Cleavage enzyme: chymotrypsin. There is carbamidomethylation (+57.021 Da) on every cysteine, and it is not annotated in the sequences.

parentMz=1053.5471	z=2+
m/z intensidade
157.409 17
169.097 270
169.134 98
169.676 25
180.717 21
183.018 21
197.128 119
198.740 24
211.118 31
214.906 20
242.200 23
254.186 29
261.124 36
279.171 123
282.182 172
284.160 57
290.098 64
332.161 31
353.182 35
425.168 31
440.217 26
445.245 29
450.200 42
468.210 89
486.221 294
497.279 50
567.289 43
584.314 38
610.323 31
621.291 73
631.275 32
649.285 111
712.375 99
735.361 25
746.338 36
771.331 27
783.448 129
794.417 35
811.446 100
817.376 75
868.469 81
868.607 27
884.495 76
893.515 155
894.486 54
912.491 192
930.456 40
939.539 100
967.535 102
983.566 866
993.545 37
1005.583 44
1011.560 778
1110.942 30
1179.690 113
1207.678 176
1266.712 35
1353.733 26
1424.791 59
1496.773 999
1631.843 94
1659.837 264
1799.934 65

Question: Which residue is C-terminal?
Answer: That is phenylalanine (F).

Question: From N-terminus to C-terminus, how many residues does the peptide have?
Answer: Its length is 19 residues.

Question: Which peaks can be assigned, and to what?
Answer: 279.171 = y(2) | 610.323 = y(5) | 584.314 = b(5) | 712.375 = b(6) | 811.446 = b(7) | 912.491 = b(8) | 1011.560 = b(9) | 1207.678 = b(11) | 1496.773 = b(14) | 1659.837 = b(15) | 211.118 = b(2)-NH3 | 567.289 = b(5)-NH3 | 794.417 = b(7)-NH3 | 894.486 = b(8)-H2O | 993.545 = b(9)-H2O | 497.279 = b(9)-H2O²⁺ | 783.448 = a(7) | 884.495 = a(8) | 983.566 = a(9) | 1179.690 = a(11) | 1631.843 = a(15) | 169.097 = PA internal | 169.134 = VP-CO internal | 197.128 = VP internal | 261.124 = YP internal | 282.182 = PAI internal | 284.160 = PVS internal | 290.098 = SSD internal | 332.161 = YPA internal | 445.245 = YPAI internal | 486.221 = PVSSD internal | 649.285 = PVSSDY internal

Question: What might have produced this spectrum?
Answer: ARENLQVTVPVSSDYPAIF
How sure: confident

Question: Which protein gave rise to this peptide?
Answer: Vacuolar H ATPase (vha-20, Q9XTY9), residues 263 to 281.

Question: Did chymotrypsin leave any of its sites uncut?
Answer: 1; cleavage was missed after L5.